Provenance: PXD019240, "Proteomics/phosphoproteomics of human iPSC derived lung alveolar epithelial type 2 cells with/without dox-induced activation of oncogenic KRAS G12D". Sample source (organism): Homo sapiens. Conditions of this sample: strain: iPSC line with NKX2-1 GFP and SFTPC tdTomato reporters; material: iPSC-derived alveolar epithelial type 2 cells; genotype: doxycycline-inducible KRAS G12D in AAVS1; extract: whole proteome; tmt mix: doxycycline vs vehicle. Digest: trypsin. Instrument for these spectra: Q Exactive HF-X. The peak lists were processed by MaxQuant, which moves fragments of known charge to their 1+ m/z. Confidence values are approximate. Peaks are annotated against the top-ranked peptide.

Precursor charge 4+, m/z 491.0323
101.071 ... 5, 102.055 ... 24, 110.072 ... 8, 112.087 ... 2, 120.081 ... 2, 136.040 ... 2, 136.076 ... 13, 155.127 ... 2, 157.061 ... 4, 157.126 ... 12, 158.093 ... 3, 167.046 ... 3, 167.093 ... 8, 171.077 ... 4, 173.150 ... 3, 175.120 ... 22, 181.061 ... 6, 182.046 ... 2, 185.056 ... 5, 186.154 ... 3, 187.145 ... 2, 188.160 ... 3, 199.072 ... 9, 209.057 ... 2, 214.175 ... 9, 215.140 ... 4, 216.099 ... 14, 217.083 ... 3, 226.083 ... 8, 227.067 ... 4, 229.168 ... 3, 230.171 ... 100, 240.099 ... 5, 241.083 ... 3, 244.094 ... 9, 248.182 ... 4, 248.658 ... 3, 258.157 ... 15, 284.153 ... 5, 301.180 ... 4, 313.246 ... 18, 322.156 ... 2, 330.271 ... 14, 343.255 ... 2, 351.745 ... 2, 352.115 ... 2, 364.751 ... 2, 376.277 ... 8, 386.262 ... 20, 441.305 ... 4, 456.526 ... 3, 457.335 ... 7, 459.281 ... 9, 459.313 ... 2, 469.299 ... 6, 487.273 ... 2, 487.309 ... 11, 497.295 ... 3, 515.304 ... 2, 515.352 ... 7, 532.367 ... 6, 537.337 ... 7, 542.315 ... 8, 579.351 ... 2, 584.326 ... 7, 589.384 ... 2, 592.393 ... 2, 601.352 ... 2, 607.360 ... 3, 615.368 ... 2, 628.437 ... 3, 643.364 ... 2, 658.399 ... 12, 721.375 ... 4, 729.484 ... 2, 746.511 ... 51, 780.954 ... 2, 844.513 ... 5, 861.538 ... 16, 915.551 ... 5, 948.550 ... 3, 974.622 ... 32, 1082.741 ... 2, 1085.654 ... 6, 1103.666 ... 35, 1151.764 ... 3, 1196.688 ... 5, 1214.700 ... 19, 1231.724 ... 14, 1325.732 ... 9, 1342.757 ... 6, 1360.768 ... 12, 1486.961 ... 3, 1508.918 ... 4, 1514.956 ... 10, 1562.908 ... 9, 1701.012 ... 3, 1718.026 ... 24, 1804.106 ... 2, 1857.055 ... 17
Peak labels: 101.071 (imm(Q)) | 102.055 (imm(E)) | 112.087 (imm(R-NH3)) | 158.093 (y1-NH3) | 175.120 (y1) | 216.099 (a2) | 226.083 (b2-H2O) | 227.067 (b2-NH3) | 230.171 (whole tag) | 244.094 (b2) | 301.180 (b3++) | 364.751 (y4-H2O++) | 515.352 (y2-NH3) | 584.326 (b3-NH3) | 601.352 (b3) | 607.360 (y8-H2O++) | 615.368 (int K[TMT6plex]EQ) | 628.437 (y3-NH3) | 729.484 (y4-NH3) | 746.511 (y4) | 844.513 (y5-NH3) | 861.538 (y5) | 974.622 (y6) | 1085.654 (y7-H2O) | 1103.666 (y7) | 1214.700 (y8-NH3) | 1231.724 (y8) | 1342.757 (y9-H2O) | 1360.768 (y9) | 1701.012 (y10-NH3) | 1718.026 (y10)
Proposed peptide: NEK[TMT6plex]EQELDTLK[TMT6plex]R (prob. 0.99)
Monoisotopic mass: 1960.0995 Da; Bonds covered: 8 of 11; Order taken from the database: N1-E2, T9-K11